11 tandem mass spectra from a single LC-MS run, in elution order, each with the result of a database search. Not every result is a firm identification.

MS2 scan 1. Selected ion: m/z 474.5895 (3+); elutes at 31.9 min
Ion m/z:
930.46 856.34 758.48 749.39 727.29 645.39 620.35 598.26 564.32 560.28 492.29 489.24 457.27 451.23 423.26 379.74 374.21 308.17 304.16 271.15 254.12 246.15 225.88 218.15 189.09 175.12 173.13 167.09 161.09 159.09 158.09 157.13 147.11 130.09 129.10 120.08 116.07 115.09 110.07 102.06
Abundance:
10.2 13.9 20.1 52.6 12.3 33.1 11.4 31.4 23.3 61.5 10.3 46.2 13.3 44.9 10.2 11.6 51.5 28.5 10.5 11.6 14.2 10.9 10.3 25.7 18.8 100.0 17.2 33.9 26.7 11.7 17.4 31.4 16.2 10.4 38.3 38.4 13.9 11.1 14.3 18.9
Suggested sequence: [Carbamidomethyl]-ALLHAGEIADQAR [possible]; or ALLH[Carbamidomethyl]AGEIADQAR [unlikely]
The site of the modification is ambiguous.
What each peak is (top candidate): y1 175.12, y5 560.28, b7 749.39, y3 374.21, y4 489.24, imm(E) 102.06, y1-NH3 158.09, imm(H) 110.07, b6 620.35, y2 246.15, b4 492.29, y9 930.46

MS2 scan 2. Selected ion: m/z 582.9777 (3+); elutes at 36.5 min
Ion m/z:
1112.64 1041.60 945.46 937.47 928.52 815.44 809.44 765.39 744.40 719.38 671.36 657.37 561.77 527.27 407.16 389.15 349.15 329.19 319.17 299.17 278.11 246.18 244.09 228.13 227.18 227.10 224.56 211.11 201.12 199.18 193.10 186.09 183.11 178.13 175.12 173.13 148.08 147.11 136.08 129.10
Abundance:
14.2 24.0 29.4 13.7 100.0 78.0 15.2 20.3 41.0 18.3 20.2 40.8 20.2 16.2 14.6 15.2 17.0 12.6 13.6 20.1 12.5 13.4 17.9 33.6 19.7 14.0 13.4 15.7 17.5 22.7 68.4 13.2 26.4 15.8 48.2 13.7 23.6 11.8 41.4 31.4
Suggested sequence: INEYNAILASPEKQR isolated at M+1 [probable]; or INEYN[Deamidated]AILASPEKQR [unlikely]
Deamidation and a 13C precursor both add about 1 Da.
What each peak is (top candidate): y8 928.52, y7 815.44, y1 175.12, imm(Y) 136.08, y6 744.40, y5 657.37, b2 228.13, y9 1041.60, int. IL-CO 199.18, int. NAI 299.17, int. IL 227.18, int. NE 244.09, int. YNA 349.15, b2-NH3 211.11, int. NEY-H2O 389.15, int. NEY 407.16, y10 1112.64, int. PE 227.10, int. NA 186.09, y5^2+ 329.19, int. YN 278.11

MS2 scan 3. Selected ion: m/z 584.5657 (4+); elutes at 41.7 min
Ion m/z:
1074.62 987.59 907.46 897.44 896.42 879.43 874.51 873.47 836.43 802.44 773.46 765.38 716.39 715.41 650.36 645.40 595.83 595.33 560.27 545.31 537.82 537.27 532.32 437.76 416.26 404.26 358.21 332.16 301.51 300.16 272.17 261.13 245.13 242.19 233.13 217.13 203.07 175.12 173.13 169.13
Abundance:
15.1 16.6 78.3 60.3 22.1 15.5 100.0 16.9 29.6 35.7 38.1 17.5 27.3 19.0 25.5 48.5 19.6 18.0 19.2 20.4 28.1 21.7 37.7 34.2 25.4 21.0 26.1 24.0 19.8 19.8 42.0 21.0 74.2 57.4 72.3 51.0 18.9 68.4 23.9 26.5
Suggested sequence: IKPFISDQDTDSITQLQTKR isolated at M+1 [confident]
What each peak is: y7 874.51, y1 175.12, b2 242.19, y5 645.40, y6 773.46, y4 532.32, y7^2+ 437.76, b15-H2O^2+ 836.43, y9^2+ 537.82, int. PFI 358.21, y3 404.26, y10^2+ M+1 595.83, int. PFISD 560.27, y10^2+ 595.33, y8 987.59, y9 1074.62

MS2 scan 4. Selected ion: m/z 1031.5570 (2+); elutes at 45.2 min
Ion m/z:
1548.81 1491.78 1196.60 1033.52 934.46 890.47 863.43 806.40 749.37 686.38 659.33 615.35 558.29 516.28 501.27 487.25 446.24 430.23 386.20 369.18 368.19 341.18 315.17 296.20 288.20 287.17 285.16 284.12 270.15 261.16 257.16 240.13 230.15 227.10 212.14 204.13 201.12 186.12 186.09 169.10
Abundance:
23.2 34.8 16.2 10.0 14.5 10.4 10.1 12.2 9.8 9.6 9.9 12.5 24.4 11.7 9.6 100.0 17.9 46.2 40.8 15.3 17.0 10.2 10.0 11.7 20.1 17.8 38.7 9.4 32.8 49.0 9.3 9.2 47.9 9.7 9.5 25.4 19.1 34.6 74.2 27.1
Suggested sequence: ANVTKPVVGYVAGFTAPEGK[Carbamidomethyl] [likely]
What each peak is: y4 487.25, b2 186.09, y2 261.16, int. TK 230.15, b4 386.20, b3 285.16, y1-H2O 186.12, int. TAP 270.15, int. AP 169.10, y1 204.13, y5 558.29, y15 1548.81, int. VT 201.12, b4-H2O 368.19, y11 1196.60, b4-NH3 369.18, y9 934.46, int. PVVGYV 615.35, y7 806.40, int. PVVGY 516.28, int. PVV 296.20, y8 863.43, y10 1033.52, int. NVT 315.17, y6 659.33, int. PE 227.10, int. TK-H2O 212.14, int. PEG 284.12, a3 257.16

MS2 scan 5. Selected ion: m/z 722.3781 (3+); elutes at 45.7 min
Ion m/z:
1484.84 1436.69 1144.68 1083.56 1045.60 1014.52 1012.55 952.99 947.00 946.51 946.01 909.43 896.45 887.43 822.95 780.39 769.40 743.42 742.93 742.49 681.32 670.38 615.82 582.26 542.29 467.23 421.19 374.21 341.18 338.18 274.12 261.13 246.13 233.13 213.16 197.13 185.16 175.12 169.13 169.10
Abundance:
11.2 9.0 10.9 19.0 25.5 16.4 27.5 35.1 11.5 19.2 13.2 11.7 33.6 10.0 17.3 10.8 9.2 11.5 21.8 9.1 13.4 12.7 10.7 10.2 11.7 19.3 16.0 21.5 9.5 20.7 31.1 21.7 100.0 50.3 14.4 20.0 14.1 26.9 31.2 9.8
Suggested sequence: C[Carbamidomethyl]IFVC[Carbamidomethyl]PDKVSTDKINVLR isolated at M+1 [probable]
What each peak is: a2 246.13, b2 274.12, y1 175.12, y9 1045.60, y13^2+ 742.93, y16^2+ M+1 946.51, y14^2+ 822.95, b3 421.19, y16^2+ 946.01, y13 1484.84, y10 1144.68, int. PDK 341.18, y6 742.49

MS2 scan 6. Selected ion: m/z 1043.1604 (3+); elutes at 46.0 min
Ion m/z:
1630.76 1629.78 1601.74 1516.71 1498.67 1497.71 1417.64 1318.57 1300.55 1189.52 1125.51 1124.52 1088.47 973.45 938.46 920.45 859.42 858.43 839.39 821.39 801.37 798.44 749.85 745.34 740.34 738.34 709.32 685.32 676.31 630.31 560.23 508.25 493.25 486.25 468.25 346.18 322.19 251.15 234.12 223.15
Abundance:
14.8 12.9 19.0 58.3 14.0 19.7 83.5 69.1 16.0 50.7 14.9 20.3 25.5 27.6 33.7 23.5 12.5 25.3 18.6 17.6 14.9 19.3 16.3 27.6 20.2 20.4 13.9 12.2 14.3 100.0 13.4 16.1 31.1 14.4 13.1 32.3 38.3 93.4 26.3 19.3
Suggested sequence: LHAGETETVGESGTQIVVETDDIDHFGNR isolated at M+1 [likely]; or LHAGETETVGESGTQ[Deamidated]IVVETDDIDHFGNR [unlikely]
Deamidation and a 13C precursor both add about 1 Da.
What each peak is (top candidate): y5 630.31, b2 251.15, y12 1417.64, y11 1318.57, y13 1516.71, y10 1189.52, b3 322.19, b9 938.46, y3 346.18, y4 493.25, y6 745.34, y8 973.45, y9 1088.47, y7 858.43, b9-H2O 920.45, b7 738.34, b11 1124.52, b15-H2O^2+ 740.34, a2 223.15, b8 839.39, b8-H2O 821.39, y13-H2O^2+ 749.85, b5 508.25, y11-H2O 1300.55, b14-H2O^2+ 676.31, y12^2+ 709.32, y14 1629.78, b14^2+ 685.32

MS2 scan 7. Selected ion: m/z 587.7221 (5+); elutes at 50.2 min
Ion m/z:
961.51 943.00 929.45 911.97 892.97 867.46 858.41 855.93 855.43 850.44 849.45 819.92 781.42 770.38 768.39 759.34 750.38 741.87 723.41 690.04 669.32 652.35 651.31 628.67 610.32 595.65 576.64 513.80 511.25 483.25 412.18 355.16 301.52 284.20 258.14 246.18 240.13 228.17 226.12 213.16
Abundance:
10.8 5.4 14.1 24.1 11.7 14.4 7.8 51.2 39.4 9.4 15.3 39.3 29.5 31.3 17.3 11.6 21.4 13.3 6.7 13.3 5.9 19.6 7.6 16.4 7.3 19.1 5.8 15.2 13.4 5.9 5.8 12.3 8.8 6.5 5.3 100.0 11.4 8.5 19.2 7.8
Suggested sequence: EKPQEGVVLAVGPGRFEN[Deamidated]GERLPLDVK [likely]
What each peak is: y2 246.18, y15-NH3^2+ 855.93, b7-H2O 750.38, y18^3+ 652.35, int. PQ 226.12, y16^3+ 595.65, b7 768.39, y17^3+ 628.67, b8-H2O 849.45, y9^2+ 513.80, b8 867.46, int. PQEGV 511.25, y19^3+ 690.04, int. PQE 355.16, y16^2+ 892.97, b2-H2O 240.13, b8-NH3 850.44, y2-H2O 228.17, int. VL 213.16, b6-H2O 651.31, int. PQEGVV 610.32, int. VLA 284.20, b6 669.32, b4 483.25, y15^3+ 576.64, int. PQEG 412.18, b2 258.14

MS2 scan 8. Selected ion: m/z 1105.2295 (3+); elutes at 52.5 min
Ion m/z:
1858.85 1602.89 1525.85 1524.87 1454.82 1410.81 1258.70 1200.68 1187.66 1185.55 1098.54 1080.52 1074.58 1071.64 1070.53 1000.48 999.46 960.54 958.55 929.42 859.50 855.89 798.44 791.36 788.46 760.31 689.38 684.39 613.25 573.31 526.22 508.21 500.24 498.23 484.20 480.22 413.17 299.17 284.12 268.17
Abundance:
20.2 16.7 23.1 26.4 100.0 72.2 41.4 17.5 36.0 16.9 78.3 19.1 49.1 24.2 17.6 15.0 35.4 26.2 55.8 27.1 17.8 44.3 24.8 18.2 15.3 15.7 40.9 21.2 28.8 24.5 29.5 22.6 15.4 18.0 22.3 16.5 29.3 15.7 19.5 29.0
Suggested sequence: EATSHPAPAHVPDAEAEFPVAINTAVSQEVVK isolated at M+2 [probable]
What each peak is: y14 1454.82, b11 1098.54, y10 1074.58, b17^2+ 855.89, y12 1258.70, y6 689.38, y11 1187.66, b10 999.46, b5 526.22, int. PDAE 413.17, int. PVA 268.17, int. PDAEAE 613.25, b18^2+ 929.42, y9 960.54, int. PAPAHV 573.31, b5-H2O 508.21, int. PDAEA 484.20, b3-H2O 284.12, b11-H2O 1080.52, b8 791.36, a5 498.23, y8 859.50, a11 1070.53, int. AIN 299.17, b10^2+ 500.24, y7 788.46

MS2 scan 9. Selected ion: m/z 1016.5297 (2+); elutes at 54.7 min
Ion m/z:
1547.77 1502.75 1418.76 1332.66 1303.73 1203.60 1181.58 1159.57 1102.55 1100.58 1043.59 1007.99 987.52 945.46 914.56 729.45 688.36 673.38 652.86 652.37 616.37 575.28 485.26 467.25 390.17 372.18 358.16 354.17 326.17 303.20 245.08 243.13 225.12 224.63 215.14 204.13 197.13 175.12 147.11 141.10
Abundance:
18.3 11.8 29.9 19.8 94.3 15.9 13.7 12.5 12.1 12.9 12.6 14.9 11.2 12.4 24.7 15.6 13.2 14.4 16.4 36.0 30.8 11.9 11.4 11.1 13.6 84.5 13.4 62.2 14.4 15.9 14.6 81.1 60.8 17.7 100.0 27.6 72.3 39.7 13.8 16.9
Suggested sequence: EIELEDPYEK[Carbamidomethyl]IGAELVK [possible]; or EIELEDPYEKIGAELVK[Carbamidomethyl] [unlikely]
The site of the modification is ambiguous.
What each peak is (top candidate): a2 215.14, y11 1303.73, b3 372.18, b2 243.13, b3-H2O 354.17, b2-H2O 225.12, y11^2+ 652.37, y6 616.37, y12 1418.76, y8 914.56, y7 729.45, int. ED 245.08, y1 147.11, int. PYE 390.17, int. LED 358.16, int. PYEK[Carbamidomethyl] 575.28, b4 485.26, b4-H2O 467.25

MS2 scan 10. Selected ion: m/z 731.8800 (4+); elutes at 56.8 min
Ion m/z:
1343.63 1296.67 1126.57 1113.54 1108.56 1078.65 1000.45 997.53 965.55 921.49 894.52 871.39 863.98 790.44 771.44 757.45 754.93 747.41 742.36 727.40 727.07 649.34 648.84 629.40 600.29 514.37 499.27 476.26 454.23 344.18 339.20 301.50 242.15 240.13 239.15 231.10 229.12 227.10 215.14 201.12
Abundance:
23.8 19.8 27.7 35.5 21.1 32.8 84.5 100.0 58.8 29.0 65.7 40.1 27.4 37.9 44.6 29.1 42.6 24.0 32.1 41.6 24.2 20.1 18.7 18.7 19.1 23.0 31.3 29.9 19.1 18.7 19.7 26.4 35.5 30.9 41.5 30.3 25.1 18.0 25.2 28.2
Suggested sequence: unassigned

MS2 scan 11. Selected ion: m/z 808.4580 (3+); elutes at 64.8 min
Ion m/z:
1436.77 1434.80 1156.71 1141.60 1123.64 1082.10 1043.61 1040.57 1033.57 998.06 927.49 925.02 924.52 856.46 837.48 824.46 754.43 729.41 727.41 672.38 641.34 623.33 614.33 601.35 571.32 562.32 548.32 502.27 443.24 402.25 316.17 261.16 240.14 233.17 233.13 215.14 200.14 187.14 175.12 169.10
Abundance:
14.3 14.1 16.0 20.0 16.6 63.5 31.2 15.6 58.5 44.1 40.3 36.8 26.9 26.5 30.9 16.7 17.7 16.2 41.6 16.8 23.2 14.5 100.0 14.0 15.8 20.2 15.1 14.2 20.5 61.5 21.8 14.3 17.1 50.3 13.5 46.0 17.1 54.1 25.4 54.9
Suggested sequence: not identified

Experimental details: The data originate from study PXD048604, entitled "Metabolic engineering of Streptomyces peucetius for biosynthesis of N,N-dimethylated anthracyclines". Sampled organism(s): Streptomyces peucetius subsp. caesius. Proteolysis: trypsin. Spectra were acquired by HCD fragmentation; the instrument was Q Exactive HF.